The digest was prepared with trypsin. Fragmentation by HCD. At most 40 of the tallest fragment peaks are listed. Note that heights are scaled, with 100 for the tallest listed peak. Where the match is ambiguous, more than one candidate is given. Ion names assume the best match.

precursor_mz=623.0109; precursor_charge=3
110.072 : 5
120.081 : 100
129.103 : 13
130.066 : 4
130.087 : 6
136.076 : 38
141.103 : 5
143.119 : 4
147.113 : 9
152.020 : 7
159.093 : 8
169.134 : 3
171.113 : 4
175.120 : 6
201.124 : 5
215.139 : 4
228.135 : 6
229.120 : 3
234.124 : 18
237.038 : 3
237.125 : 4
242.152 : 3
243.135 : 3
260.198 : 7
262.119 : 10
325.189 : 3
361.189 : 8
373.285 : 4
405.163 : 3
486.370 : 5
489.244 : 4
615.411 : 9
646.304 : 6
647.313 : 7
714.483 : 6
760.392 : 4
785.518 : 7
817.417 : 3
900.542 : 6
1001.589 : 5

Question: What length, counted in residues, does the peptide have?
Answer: 16 residues in total.

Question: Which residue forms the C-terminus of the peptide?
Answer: It is lysine (K).

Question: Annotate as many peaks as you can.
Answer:
147.113  y1 +K
260.198  y2 +L
373.285  y3 +L
486.370  y4 +L
615.411  y5 +E
714.483  y6 +V
785.518  y7 +A
900.542  y8 +D
1001.589  y9 +T
262.119  b2 +NF
361.189  b3 +V
489.244  b4 +Q
129.103  y1-18
130.087  y1-17
234.124  a2
143.119  internal-AV-28
171.113  internal-AV
201.124  internal-VE-28
215.139  internal-LT
228.135  internal-VQ
229.120  internal-VE
242.152  internal-QL
243.135  internal-EL
120.081  F immonium
136.076  Y immonium

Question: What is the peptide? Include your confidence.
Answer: NFVQLTYTDAVELLLK, 99%

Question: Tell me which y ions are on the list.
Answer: y1, y2, y3, y4, y5, y6, y7, y8 and y9.

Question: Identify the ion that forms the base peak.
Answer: The annotation at m/z 120.081 is F immonium, which stands for the immonium ion of phenylalanine.

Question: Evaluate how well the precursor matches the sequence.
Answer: The theoretical m/z is 623.0119, which gives an error of -1.6 ppm.